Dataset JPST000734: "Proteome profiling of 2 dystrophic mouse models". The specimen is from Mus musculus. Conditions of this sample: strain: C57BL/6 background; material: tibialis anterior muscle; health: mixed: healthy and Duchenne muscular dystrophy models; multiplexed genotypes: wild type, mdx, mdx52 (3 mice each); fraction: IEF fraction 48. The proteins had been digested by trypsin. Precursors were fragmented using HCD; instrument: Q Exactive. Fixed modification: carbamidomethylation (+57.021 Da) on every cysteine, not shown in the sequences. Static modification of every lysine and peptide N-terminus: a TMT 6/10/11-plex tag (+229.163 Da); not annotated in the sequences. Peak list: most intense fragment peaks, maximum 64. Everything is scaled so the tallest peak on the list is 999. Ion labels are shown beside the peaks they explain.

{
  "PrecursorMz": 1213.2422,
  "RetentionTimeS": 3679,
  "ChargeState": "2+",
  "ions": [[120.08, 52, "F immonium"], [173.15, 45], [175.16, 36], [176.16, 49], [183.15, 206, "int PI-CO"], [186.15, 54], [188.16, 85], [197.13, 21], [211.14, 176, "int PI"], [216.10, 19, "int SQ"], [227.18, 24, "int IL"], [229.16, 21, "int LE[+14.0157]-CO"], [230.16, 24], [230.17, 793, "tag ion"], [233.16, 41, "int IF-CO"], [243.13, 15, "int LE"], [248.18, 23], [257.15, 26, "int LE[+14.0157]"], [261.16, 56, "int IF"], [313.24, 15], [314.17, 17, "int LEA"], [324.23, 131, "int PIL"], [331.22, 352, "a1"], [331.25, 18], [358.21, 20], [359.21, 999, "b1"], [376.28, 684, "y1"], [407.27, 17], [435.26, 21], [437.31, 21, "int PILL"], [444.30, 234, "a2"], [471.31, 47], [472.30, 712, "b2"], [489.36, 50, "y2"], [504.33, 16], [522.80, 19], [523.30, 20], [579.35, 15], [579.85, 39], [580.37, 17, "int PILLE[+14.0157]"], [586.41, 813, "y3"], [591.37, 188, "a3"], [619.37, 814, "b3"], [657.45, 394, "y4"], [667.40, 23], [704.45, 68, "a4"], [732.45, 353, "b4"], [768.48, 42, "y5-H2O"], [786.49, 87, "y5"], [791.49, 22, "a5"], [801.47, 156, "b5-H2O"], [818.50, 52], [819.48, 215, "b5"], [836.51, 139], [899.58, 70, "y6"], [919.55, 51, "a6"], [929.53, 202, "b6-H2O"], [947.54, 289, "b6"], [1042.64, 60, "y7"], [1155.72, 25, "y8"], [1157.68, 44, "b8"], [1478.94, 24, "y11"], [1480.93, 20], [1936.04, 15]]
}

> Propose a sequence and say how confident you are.
EIFLSQPILLE[+14.0157]LEAPLK
How sure: 0.90

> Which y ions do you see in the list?
y1, y2, y3, y4, y5, y6, y7, y8 and y11.